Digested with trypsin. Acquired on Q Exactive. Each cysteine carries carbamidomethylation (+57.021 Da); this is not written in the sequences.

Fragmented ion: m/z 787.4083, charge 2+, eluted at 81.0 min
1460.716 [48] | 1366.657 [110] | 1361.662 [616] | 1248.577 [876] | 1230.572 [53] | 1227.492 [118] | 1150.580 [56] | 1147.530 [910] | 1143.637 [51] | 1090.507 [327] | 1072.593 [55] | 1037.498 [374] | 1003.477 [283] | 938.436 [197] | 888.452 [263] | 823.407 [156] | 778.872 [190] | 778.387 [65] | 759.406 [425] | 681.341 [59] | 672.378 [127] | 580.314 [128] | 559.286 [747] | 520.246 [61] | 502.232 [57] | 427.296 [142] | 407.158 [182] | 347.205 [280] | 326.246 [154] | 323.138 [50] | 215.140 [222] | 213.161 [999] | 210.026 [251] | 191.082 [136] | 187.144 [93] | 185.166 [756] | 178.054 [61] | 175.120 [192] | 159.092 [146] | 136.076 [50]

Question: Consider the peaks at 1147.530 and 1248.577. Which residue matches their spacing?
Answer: Subtraction gives 101.047, which matches the residue mass of threonine (T) (101.048).

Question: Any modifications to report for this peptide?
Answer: No, there is none to report.

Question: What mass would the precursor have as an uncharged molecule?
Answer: 1572.802 Da; that is (m/z − 1.00728) times 2.

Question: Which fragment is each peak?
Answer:
ion	m/z
y1	175.120
a2	185.166
internal LT-CO	187.144
b2	213.161
internal LT	215.140
b3	326.246
y3	347.205
b4	427.296
y5	559.286
y6	672.378
y13++	681.341
y7	759.406
y8	888.452
y9	1003.477
y10	1090.507
y11	1147.530
y12-H2O	1230.572
y12	1248.577
y13	1361.662

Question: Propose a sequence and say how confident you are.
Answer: IVLTGSDESLPDATR (prob. 0.99)

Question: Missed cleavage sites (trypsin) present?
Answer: None.